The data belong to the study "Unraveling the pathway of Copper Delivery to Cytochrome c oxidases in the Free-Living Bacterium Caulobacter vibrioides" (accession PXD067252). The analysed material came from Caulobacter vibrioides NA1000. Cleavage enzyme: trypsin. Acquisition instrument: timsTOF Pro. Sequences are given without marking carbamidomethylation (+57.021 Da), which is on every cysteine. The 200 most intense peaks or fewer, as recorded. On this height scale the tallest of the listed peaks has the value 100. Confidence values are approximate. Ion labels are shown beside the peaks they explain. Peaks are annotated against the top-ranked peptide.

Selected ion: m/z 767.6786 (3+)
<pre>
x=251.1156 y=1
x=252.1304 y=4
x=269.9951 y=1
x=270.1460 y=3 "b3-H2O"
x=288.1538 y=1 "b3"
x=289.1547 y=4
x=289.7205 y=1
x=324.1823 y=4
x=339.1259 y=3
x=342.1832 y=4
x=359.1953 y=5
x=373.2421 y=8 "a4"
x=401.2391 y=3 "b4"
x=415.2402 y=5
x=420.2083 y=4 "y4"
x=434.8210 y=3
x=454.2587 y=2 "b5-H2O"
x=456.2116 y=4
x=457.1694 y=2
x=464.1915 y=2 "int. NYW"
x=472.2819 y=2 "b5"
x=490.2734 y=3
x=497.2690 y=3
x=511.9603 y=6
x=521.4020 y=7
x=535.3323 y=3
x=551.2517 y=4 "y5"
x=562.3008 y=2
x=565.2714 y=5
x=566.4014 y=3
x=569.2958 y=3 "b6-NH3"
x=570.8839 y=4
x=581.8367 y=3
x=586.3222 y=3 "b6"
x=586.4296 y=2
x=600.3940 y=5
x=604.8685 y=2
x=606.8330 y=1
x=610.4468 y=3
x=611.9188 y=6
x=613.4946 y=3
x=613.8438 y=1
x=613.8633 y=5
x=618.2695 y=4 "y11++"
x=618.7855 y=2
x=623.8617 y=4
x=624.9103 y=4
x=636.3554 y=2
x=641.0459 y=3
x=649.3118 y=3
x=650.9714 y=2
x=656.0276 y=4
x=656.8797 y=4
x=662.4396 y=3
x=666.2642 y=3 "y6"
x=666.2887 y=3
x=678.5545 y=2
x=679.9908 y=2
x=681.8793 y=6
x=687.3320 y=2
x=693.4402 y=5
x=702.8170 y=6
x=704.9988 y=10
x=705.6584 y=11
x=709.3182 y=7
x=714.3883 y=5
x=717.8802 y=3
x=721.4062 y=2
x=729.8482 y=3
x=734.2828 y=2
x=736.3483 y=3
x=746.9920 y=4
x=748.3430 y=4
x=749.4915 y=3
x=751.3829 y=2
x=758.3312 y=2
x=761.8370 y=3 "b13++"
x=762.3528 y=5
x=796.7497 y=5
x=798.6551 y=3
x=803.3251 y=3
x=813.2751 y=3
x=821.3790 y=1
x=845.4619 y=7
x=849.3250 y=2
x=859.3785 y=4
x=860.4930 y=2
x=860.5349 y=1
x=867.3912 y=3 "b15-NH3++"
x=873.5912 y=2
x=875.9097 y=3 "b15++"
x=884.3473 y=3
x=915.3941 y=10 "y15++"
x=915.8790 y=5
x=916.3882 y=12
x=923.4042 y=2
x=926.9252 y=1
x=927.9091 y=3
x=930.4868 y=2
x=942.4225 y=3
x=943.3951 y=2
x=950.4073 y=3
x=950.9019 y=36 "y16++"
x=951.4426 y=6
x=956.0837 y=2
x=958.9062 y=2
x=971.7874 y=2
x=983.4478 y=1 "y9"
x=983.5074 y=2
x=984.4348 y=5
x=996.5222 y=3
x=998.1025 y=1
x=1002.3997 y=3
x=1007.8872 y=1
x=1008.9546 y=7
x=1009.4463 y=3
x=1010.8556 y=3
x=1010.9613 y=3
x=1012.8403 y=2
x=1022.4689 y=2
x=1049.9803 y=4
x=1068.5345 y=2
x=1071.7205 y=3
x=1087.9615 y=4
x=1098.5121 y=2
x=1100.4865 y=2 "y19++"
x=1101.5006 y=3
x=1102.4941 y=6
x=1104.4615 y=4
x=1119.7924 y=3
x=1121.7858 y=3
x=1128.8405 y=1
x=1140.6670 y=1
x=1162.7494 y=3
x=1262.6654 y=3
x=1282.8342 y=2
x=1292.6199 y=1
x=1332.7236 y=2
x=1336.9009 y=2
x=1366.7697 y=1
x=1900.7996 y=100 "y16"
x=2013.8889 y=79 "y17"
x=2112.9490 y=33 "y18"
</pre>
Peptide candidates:
#1 TSVLANYWMHN[Deamidated]GFLDMSGEK - 0.40
#2 other - 0.60
Neutral mass: 2300.014 Da